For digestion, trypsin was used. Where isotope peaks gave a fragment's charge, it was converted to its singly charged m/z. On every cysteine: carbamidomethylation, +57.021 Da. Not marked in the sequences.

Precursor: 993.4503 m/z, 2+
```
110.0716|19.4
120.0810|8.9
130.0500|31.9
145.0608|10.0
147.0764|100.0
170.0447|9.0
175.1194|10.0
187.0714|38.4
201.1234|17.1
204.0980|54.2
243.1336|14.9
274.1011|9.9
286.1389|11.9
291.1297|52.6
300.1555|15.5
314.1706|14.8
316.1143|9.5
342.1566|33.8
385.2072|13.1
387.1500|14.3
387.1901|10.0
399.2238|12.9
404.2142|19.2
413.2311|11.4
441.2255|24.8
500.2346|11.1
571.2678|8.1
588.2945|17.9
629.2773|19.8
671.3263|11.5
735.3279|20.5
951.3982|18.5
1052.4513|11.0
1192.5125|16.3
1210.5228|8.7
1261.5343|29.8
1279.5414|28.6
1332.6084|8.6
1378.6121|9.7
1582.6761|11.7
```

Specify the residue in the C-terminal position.
Glutamine, written Q.

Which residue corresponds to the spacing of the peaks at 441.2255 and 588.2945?
Gap: 147.0690 | Match: phenylalanine (F) | Residue mass: 147.0684

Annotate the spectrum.
| m/z | ion |
|---|---|
| 147.0764 | y1 |
| 204.0980 | y2 |
| 291.1297 | y3 |
| 404.2142 | y4 |
| 342.1566 | b3 |
| 441.2255 | b4 |
| 588.2945 | b5 |
| 735.3279 | b6 |
| 951.3982 | b8 |
| 1052.4513 | b9 |
| 1210.5228 | b11 |
| 1582.6761 | b15 |
| 130.0500 | y1-NH3 |
| 187.0714 | y2-NH3 |
| 274.1011 | y3-NH3 |
| 387.1901 | y4-NH3 |
| 671.3263 | b6-CH4SO |
| 1192.5125 | b11-H2O |
| 1279.5414 | b12-H2O |
| 1378.6121 | b13-H2O |
| 413.2311 | a4 |
| 145.0608 | int. SG |
| 201.1234 | int. IS |
| 243.1336 | int. EI |
| 286.1389 | int. VGE |
| 300.1555 | int. GEI |
| 399.2238 | int. VGEI |
| 110.0716 | Imm-H |
| 120.0810 | Imm-F |

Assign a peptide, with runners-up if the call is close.
FGHVFM[+15.9949]SETGTSVGEISGQ [very high, 99%]

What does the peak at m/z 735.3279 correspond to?
Peak m/z 735.3279 -> b6: the first 6 residues (FGHVFM), charge 1+.

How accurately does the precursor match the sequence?
That is an error of +1.2 ppm, since the calculated m/z is 993.4491.

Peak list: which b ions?
b3, b4, b5, b6, b8, b9, b11 and b15.

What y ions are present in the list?
y1, y2, y3 and y4.